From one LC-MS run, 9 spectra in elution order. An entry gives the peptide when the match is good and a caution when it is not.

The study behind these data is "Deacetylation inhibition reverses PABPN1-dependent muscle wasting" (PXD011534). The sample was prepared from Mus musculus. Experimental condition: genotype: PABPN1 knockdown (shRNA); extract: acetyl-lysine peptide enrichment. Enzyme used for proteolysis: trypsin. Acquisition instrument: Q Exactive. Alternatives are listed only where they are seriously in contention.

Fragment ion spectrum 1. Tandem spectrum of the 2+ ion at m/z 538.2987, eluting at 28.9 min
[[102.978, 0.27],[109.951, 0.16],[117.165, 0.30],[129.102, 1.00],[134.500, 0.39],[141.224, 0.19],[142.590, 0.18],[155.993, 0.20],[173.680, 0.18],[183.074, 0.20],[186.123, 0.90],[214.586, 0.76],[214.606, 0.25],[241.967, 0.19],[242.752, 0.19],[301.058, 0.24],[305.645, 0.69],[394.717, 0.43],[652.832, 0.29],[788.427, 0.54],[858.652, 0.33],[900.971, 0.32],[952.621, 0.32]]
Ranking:
  GKTPK(+42.01)YNPK selected as M+1: 0.40
Peak labels: y1-H2O (129.10), b2 (186.12), y6++ (394.72), y6 (788.43)

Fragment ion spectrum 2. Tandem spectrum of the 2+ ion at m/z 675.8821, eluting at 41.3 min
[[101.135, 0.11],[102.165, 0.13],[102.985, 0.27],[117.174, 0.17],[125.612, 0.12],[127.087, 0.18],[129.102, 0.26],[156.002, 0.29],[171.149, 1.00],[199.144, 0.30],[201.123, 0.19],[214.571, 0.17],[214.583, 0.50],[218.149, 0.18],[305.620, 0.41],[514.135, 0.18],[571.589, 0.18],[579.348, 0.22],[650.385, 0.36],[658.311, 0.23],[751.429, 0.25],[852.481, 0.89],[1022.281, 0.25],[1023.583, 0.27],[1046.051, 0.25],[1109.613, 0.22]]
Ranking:
  VVEK(+42.01)TTATFIAK selected as M+1: 0.90
Calculated mass: 1348.7602 Da
From protein: Titin (Ttn, A2ASS6)
Peak labels: y1-H2O (129.10), a2 (171.15), b2 (199.14), y2-NH3 (201.12), y2 (218.15), y5 (579.35), y6 (650.39), y7 (751.43), y8 (852.48)

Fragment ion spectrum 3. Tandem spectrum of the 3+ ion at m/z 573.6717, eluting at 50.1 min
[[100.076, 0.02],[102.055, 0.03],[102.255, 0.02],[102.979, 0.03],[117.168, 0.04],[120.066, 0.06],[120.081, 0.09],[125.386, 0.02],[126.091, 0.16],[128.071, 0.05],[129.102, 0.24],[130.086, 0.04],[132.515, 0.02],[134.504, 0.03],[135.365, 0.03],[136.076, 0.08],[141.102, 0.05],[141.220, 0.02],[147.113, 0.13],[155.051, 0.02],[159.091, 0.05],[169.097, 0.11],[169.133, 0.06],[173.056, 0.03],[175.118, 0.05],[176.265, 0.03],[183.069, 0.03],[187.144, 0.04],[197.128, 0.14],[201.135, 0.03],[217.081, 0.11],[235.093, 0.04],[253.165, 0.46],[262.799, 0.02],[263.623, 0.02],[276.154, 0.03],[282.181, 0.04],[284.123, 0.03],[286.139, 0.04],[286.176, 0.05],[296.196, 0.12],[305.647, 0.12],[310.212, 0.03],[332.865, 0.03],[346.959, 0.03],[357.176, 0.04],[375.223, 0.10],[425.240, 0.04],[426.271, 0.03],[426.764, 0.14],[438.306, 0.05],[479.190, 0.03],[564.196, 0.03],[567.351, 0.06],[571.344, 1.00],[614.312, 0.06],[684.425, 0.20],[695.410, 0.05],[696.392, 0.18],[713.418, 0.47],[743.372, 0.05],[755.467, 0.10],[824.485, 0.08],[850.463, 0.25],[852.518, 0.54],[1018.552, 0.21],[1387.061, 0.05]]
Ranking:
  KPVIEEK(+42.01)PAIPVVEK selected as M+1: 0.99
Calculated mass: 1717.0026 Da
From protein: Titin (Ttn, A2ASS6)
Peak labels: immonium E (102.06), immonium K(ac)-NH3 (126.09), y1-H2O (129.10), y1-NH3 (130.09), internal-PA-CO (141.10), y1 (147.11), internal-PA (169.10), internal-PV-CO (169.13), internal-PV (197.13), y2 (276.15), internal-PAI (282.18), y5++ (286.18), internal-PVV (296.20), internal-PVI (310.21), y3 (375.22), b7-NH3++ (425.24), y8++ (426.76), b4 (438.31), b5 (567.35), y5 (571.34), y6 (684.43), b6 (696.39), b13-NH3++ (713.42), y7 (755.47), y8 (852.52)

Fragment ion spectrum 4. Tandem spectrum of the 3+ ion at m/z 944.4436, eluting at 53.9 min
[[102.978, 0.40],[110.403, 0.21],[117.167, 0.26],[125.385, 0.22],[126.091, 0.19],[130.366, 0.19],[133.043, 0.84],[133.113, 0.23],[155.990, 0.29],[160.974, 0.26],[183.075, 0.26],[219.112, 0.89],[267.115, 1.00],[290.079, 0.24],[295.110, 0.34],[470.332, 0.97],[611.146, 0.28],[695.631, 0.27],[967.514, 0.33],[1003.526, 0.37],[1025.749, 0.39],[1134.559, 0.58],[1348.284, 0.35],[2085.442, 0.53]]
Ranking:
  YMC(+57.02)ENQATISSK(+42.01)LQTC(+57.02)C(+57.02)DKPLLK selected as M+1: 0.55
Peak labels: immonium K(ac)-NH3 (126.09), immonium C(cam) (133.04), a2 (267.12), b2 (295.11), y4 (470.33), y16++ (967.51), y9 (1134.56)

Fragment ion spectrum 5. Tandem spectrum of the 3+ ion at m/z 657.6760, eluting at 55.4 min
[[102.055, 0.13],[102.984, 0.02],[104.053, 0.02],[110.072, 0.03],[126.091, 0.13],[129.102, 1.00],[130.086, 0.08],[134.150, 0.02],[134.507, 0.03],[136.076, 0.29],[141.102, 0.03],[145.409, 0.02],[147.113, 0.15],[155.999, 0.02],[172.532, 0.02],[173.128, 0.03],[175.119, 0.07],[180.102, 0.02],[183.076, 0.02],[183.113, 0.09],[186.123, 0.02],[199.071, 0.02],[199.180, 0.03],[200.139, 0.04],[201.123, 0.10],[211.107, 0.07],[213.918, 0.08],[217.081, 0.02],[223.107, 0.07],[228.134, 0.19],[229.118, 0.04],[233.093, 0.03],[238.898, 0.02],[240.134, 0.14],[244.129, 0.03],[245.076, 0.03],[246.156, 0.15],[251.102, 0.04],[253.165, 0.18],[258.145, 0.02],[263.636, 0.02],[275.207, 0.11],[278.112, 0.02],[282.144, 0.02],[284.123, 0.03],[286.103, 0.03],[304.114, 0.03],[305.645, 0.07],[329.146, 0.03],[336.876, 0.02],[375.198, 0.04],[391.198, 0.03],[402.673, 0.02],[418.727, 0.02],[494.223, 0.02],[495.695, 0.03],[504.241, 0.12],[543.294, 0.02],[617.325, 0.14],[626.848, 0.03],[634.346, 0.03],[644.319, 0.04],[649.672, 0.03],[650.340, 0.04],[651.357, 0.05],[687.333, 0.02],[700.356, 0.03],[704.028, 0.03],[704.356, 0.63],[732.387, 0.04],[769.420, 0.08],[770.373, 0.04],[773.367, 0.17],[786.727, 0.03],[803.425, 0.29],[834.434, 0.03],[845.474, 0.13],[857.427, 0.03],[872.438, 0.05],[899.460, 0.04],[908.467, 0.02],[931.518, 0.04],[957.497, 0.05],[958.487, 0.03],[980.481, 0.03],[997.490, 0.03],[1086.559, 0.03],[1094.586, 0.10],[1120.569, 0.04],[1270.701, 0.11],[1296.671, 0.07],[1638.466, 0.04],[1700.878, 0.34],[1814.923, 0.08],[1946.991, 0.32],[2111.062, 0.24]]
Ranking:
  INYSDKLYK(+42.01)VSLEEAR selected as M+1: 0.50
  INYSDK(+42.01)LYKVSLEEAR selected as M+1: 0.50
Too few site-determining ions to place the modification firmly.
From protein: Nebulin (Neb, A0A571BF58)
Peak labels for the leading candidate: immonium E (102.06), immonium K(ac)-NH3 (126.09), immonium Y (136.08), y1 (175.12), a2 (200.14), b2-NH3 (211.11), b2 (228.13), y2 (246.16), y3 (375.20), b3 (391.20), internal-YSDK (494.22), y4 (504.24), y5 (617.33), y6-NH3 (687.33), y6 (704.36), y7 (803.43), b7 (834.43), b8 (997.49)

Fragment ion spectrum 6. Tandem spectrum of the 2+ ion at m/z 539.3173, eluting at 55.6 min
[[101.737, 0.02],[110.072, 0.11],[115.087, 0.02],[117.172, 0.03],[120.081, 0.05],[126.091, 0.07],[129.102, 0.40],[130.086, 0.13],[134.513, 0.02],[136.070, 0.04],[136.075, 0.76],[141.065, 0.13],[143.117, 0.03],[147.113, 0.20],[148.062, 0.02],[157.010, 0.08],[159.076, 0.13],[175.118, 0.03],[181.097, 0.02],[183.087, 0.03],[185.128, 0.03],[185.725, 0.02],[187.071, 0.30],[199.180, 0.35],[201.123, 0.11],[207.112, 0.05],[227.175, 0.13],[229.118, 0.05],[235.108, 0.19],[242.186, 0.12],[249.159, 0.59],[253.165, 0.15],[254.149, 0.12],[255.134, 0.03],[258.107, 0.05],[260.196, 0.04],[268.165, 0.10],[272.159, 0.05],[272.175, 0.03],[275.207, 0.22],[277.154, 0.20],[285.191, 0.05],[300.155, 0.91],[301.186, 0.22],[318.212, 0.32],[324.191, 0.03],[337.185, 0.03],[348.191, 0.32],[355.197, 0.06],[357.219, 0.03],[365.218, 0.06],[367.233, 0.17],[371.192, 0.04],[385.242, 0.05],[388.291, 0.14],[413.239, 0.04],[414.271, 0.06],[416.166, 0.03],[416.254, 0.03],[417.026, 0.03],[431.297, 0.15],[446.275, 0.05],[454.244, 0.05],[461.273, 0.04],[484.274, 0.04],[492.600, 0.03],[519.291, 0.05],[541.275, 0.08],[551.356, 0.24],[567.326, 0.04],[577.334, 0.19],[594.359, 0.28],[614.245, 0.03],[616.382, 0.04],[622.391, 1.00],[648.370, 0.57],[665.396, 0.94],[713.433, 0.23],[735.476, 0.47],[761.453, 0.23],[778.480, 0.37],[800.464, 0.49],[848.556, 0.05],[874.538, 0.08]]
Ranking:
  ADLIAYLK(+43.01)K: 0.90
Calculated mass: 1076.6230 Da
From protein: Cytochrome c, somatic (Cycs, P62897)
Peak labels: y1-H2O (129.10), y1-NH3 (130.09), immonium Y (136.08), y1 (147.11), a2 (159.08), internal-IA (185.13), b2 (187.07), internal-LI-CO (199.18), internal-DL-CO (201.12), internal-AY-CO (207.11), internal-LI (227.18), internal-DL (229.12), internal-AY (235.11), internal-YL-CO (249.16), a3 (272.16), internal-YL (277.15), internal-LK(+43.01) (285.19), b3 (300.16), y2-NH3 (301.19), y2 (318.21), internal-IAY (348.19), a4 (385.24), b4 (413.24), y3-NH3 (414.27), y3 (431.30), internal-LIAY (461.27), b5 (484.27), internal-AYLK(+43.01) (519.29), y4-NH3 (577.33), y4 (594.36), y5-NH3 (648.37), y5 (665.40), y6-NH3 (761.45), y6 (778.48), y7-NH3 (874.54)

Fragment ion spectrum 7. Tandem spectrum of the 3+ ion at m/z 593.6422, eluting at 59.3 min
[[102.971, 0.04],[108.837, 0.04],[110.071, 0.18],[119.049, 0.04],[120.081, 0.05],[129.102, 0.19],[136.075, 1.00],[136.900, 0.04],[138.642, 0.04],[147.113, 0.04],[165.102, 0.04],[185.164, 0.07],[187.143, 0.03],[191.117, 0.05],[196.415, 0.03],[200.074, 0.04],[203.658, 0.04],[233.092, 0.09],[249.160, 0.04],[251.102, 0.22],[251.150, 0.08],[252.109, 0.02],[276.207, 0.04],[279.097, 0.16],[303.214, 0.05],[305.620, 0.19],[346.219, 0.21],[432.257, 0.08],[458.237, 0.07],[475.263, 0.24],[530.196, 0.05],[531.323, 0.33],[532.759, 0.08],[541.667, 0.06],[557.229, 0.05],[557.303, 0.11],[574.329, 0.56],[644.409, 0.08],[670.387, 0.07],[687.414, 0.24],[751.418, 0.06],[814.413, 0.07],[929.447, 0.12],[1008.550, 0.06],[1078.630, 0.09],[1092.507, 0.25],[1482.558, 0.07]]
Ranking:
  YDGGHKLTGYIVEK(+43.01)R: 0.90
Calculated mass: 1777.9111 Da
From protein: Titin (Ttn, A2ASS6)
Peak labels: immonium H (110.07), immonium Y (136.08), y2-NH3++ (165.10), a2 (251.10), internal-GGH (252.11), b2 (279.10), y2 (346.22), y3-NH3 (458.24), y3 (475.26), b5 (530.20), y4-NH3 (557.30), y4 (574.33), y5-NH3 (670.39), y5 (687.41), b9 (929.45), y8 (1008.55), b10 (1092.51)

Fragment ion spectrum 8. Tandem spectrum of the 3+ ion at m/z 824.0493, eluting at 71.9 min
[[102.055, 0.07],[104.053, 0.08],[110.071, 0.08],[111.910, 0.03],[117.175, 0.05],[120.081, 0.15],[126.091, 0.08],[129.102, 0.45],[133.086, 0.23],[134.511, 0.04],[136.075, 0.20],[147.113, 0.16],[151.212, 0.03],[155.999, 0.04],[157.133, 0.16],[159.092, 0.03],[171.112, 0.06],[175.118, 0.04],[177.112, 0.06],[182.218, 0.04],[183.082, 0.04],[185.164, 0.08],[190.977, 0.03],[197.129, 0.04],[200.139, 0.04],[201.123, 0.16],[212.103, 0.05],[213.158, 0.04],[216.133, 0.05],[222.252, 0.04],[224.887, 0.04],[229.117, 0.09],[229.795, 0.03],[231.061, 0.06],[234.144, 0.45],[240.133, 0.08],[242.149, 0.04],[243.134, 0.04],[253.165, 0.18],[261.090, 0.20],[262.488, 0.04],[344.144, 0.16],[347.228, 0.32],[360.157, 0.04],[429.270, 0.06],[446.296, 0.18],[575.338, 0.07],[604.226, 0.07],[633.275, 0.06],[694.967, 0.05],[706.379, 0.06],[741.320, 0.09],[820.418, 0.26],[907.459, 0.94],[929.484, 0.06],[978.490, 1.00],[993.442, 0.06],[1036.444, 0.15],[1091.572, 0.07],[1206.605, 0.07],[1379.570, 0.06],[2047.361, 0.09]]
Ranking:
  EKSEMK(+42.01)MEIDDLASNMEVISK selected as M+1: 0.85
  EK(+42.01)SEMKMEIDDLASNMEVISK selected as M+1: 0.05
Too few site-determining ions to place the modification firmly.
Calculated mass: 2468.1485 Da
From protein: Myosin-1 (Myh1, Q5SX40)
Peak labels for the leading candidate: a1 (102.06), immonium M (104.05), immonium K(ac)-NH3 (126.09), y1-H2O (129.10), y1 (147.11), internal-VI-CO (185.16), internal-IS (201.12), internal-VI (213.16), y2-H2O (216.13), internal-ID (229.12), internal-DD (231.06), y2 (234.14), b2-H2O (240.13), internal-EI (243.13), internal-EM (261.09), internal-IDD (344.14), y3 (347.23), internal-MEV (360.16), y4-NH3 (429.27), y4 (446.30), y5 (575.34), y6 (706.38), y7 (820.42), y8 (907.46), y9 (978.49), y10 (1091.57), y11 (1206.61)

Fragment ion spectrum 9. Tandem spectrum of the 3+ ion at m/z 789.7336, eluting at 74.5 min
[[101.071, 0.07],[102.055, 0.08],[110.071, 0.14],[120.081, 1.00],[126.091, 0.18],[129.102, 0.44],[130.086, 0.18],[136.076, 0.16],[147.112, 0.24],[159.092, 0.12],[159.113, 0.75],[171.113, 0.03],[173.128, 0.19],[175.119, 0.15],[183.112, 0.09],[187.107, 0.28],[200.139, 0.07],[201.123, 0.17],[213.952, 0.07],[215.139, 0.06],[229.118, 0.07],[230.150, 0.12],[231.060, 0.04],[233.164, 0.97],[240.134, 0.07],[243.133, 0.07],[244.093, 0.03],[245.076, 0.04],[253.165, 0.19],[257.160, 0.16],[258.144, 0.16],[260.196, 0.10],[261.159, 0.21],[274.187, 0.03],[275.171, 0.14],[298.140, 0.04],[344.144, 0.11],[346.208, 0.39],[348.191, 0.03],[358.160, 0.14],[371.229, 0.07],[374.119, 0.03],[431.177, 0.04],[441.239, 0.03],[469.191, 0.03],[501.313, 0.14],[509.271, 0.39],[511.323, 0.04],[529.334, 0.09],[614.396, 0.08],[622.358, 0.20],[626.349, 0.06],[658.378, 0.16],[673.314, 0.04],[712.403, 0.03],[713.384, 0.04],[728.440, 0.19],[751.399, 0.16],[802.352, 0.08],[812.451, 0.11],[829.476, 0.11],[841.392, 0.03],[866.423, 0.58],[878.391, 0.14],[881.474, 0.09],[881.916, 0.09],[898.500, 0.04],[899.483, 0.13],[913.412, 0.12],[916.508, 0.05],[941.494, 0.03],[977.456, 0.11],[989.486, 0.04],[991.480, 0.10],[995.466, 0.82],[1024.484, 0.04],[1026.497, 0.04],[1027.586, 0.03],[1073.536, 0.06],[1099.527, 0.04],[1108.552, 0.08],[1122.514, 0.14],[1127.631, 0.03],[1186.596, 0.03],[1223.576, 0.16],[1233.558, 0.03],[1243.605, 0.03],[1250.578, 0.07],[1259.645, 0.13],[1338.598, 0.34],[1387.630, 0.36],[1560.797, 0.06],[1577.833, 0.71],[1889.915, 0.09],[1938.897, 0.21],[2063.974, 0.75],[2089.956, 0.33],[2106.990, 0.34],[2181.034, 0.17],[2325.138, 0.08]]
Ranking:
  SVTKLEK(+43.01)SIDDLEDELYAQK: 0.90
Calculated mass: 2366.1853 Da
From protein: Tropomyosin alpha-1 chain (Tpm1, P58771)
Peak labels: immonium Q (101.07), immonium E (102.06), y1-H2O (129.10), y1-NH3 (130.09), immonium Y (136.08), y1 (147.11), a2 (159.11), b2 (187.11), y2-H2O (257.16), y2-NH3 (258.14), y2 (275.17), internal-IDD (344.14), y3 (346.21), internal-LYA (348.19), internal-DLE (358.16), internal-KLE (371.23), internal-EDE (374.12), internal-SIDD (431.18), y4 (509.27), b5-H2O (511.32), b5 (529.33), y5 (622.36), b6 (658.38), y6 (751.40), b7-NH3 (812.45), b7 (829.48), y7 (866.42), b8-H2O (898.50), b8-NH3 (899.48), b8 (916.51), y8-H2O (977.46), y8 (995.47), y9 (1108.55), y10 (1223.58), b11 (1259.65), y11 (1338.60)